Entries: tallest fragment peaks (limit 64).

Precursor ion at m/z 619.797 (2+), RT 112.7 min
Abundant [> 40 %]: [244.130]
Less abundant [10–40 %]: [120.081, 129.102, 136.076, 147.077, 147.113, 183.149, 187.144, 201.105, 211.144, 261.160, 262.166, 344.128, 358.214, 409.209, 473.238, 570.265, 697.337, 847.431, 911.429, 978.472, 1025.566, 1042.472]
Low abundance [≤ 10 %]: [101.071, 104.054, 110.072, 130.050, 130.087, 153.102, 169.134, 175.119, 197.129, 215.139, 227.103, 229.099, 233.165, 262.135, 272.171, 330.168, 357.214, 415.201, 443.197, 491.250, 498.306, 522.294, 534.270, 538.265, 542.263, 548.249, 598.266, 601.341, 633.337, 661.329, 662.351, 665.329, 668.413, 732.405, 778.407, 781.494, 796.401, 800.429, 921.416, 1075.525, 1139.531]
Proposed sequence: VPMDVVEFM[Oxidation]R [0.99]
Chemical formula: C54H87N13O16S2
Matched intensity: 28%
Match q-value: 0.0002
Organism: Gallus gallus
Observed mass: 1237.579 Da
Order taken from the database: E7-M9
Fragment annotation: 911.429 y7; 570.265 y9^2; 978.472 y8-CH4SO; 120.081 imm F; 847.431 y7-CH4SO; 697.337 y5; 1042.472 y8; 443.197 b4; 169.134 a2; 538.265 y9-CH4SO^2; 197.129 b2; 633.337 y5-CH4SO; 104.054 imm M; 796.401 y6; 598.266 y4; 175.119 y1; 732.405 y6-CH4SO; 415.201 a4; 1075.525 y9-CH4SO; 534.270 y4-CH4SO; 542.263 b5; 1139.531 y9

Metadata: Recorded for this sample: organism: Gallus gallus; fraction: high-pH fraction 7. The digestion used trypsin. Spectra were acquired by HCD fragmentation; the instrument was Q Exactive.